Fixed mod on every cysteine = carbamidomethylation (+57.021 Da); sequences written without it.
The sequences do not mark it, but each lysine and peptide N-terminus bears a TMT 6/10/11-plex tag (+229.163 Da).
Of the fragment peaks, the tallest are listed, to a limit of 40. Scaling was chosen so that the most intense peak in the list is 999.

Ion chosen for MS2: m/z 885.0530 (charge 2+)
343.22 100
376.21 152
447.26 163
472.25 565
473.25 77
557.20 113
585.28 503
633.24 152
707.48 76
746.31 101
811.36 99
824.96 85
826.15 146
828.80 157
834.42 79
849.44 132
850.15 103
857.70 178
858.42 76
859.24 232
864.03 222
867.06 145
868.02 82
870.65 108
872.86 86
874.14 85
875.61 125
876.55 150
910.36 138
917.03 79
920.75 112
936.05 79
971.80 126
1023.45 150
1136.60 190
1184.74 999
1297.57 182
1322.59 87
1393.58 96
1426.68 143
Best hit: IEIPEVLLWAK
Estimated confidence: confident
Lower-ranked matches: nothing close
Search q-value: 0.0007 | Organism: Mus musculus | Measured neutral mass: 1768.091 Da | Order not fixed by the main ion series: P4-E5
Labelled peaks: {"y8+": 1184.74, "b2+": 472.25, "b3+": 585.28, "y5+": 859.24, "b8+": 1136.60, "y9+": 1297.57, "y2+": 447.26, "y1+": 376.21, "y3+": 633.24, "b7+": 1023.45, "y10+": 1426.68, "b6+": 910.36, "a3+": 557.20, "y4+": 746.31, "b1+": 343.22, "b5+": 811.36, "b10+": 1393.58, "b9+": 1322.59, "b2+ 13C": 473.25}

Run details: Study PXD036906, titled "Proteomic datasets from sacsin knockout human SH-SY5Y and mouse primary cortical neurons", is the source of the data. Source species: Mus musculus. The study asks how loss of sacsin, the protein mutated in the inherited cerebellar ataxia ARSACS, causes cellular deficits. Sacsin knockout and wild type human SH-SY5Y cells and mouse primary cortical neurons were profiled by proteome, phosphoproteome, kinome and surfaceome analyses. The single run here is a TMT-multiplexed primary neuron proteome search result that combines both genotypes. Protease: trypsin. Fragmentation = CID. Expect fragment mass errors of up to 0.5 m/z.